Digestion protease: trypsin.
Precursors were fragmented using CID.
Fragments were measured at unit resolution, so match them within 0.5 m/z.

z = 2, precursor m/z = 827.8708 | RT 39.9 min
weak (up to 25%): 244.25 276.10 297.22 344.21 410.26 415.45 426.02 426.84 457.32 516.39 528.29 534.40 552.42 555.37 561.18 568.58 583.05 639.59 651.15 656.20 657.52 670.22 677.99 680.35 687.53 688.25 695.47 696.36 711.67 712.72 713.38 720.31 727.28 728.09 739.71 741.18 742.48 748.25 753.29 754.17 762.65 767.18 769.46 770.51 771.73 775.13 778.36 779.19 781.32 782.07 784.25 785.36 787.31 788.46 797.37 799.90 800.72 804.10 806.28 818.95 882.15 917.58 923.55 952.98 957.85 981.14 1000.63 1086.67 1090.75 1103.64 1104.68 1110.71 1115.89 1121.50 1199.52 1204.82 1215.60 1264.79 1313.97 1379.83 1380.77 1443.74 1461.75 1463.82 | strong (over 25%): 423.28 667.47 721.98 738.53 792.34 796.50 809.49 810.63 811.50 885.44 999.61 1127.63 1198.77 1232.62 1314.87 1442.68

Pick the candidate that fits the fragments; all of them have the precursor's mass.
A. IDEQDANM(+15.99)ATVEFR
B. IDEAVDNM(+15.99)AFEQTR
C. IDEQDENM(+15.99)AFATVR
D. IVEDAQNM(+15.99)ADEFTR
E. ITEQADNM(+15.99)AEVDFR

D; IVEDAQNM(+15.99)ADEFTR. Matched b and y ions per candidate: 5 for A, 7 for B, 3 for C, 22 for D and 4 for E.

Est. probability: 0.99
Annotated peaks: [(423.28, "y3"), (457.32, "b4"), (528.29, "b5"), (534.40, "y4-H2O"), (552.42, "y4"), (657.52, "y11²⁺"), (667.47, "y5"), (721.98, "y12²⁺"), (738.53, "y6"), (739.71, "y6 iso1"), (742.48, "a7"), (770.51, "b7"), (818.95, "p-H2O²⁺"), (885.44, "y7"), (917.58, "b8"), (999.61, "y8"), (1000.63, "y8 iso1"), (1086.67, "b10-NH3"), (1103.64, "b10"), (1110.71, "y9-NH3"), (1127.63, "y9"), (1198.77, "y10"), (1215.60, "b11-NH3"), (1232.62, "b11"), (1379.83, "b12"), (1442.68, "y12"), (1443.74, "y12 iso1"), (1463.82, "b13-NH3")]